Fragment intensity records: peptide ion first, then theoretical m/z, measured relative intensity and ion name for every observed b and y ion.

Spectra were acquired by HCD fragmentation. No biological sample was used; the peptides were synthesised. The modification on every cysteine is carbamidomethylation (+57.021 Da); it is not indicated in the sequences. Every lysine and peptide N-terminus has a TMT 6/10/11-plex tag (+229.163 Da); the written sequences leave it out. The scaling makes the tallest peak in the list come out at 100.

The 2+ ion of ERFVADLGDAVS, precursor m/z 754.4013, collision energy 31
{205.118, 5} [y2] {474.261, 39} [b6(2+)] {515.314, 1} [b2] {530.803, 3} [b7(2+)] {559.314, 3} [b8(2+)]
{616.827, 100} [b9(2+)] {652.346, 69} [b10(2+)] {701.880, 32} [b11(2+)] {761.451, 1} [b4] {832.488, 1} [b5]
{947.515, 5} [b6] {1060.599, 1} [b7] {1117.620, 1} [b8] {1232.647, 6} [b9] {1303.684, 6} [b10]

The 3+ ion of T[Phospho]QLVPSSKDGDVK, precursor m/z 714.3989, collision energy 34
{376.276, 12} [y1] {411.184, 15} [b1] {475.344, 32} [y2] {539.243, 2} [b2] {560.342, 4} [y6(2+)]
{603.858, 3} [y7(2+)] {647.393, 20} [y4] {652.327, 11} [b3] {690.389, 2} [b8(2+)] {695.901, 100} [y9(2+)]
{745.435, 20} [y10(2+)] {747.902, 6} [b9(2+)] {751.395, 15} [b4] {762.419, 5} [y5] {801.977, 11} [y11(2+)]
{833.926, 6} [b11(2+)] {866.006, 16} [y12(2+)] {1390.794, 8} [y9]

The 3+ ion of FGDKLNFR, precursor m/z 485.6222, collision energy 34
{175.119, 34} [y1] {322.187, 7} [y2] {377.239, 6} [b1] {434.260, 3} [b2] {436.230, 3} [y3]
{453.790, 100} [y5(2+)] {510.318, 34} [b5(2+)] {511.303, 5} [y6(2+)] {539.814, 16} [y7(2+)] {549.287, 33} [b3]
{567.340, 63} [b6(2+)] {640.874, 29} [b7(2+)]

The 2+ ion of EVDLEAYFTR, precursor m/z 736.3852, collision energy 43
{175.119, 67} [y1] {276.167, 13} [y2] {359.213, 61} [b1] {423.235, 11} [y3] {458.281, 15} [b2]
{573.308, 100} [b3] {586.298, 10} [y4] {657.336, 37} [y5] {686.392, 35} [b4] {786.378, 5} [y6]
{815.435, 68} [b5] {886.472, 49} [b6] {899.462, 48} [y7] {1014.489, 9} [y8] {1049.535, 9} [b7]
{1113.557, 12} [y9] {1196.604, 1} [b8]

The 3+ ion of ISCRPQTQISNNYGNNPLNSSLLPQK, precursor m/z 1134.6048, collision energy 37
{301.197, 4} [y3(2+)] {343.254, 9} [b1] {376.276, 28} [y1] {430.286, 3} [b2] {504.334, 6} [y2]
{600.821, 5} [b8(2+)] {601.387, 100} [y3] {714.471, 17} [y4] {746.418, 4} [b4] {757.901, 5} [b11(2+)]
{814.922, 11} [b12(2+)] {827.555, 4} [y5] {896.454, 4} [b13(2+)] {914.587, 4} [y6] {924.965, 4} [b14(2+)]
{981.986, 9} [b15(2+)] {1001.619, 7} [y7] {1039.008, 17} [b16(2+)] {1087.534, 4} [b17(2+)] {1115.662, 6} [y8]
{1325.799, 5} [y10]